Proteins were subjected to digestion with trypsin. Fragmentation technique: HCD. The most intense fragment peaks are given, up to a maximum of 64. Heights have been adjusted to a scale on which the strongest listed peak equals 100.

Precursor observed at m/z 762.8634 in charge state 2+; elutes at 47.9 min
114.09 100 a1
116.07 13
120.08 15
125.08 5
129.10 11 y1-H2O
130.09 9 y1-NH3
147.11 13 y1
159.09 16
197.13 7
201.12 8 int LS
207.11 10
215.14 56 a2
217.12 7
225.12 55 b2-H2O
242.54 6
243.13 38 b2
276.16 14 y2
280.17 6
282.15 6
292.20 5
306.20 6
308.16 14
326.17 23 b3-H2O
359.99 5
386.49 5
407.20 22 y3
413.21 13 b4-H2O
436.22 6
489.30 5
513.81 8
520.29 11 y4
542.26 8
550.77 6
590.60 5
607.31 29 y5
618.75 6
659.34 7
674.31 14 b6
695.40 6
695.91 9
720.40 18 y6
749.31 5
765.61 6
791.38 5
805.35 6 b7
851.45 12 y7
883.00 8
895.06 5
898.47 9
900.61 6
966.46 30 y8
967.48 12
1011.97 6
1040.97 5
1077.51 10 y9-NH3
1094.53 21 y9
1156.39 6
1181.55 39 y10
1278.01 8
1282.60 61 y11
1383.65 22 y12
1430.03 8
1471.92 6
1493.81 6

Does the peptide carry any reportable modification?
Yes, the peptide is modified: acetylation on the N-terminus.

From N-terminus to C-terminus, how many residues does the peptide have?
13 residues.

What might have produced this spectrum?
(ac)-VTTSQDMLSIMEK, probability 0.99

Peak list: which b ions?
b2, b6 and b7.

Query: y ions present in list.
y1, y2, y3, y4, y5, y6, y7, y8, y9, y10, y11 and y12.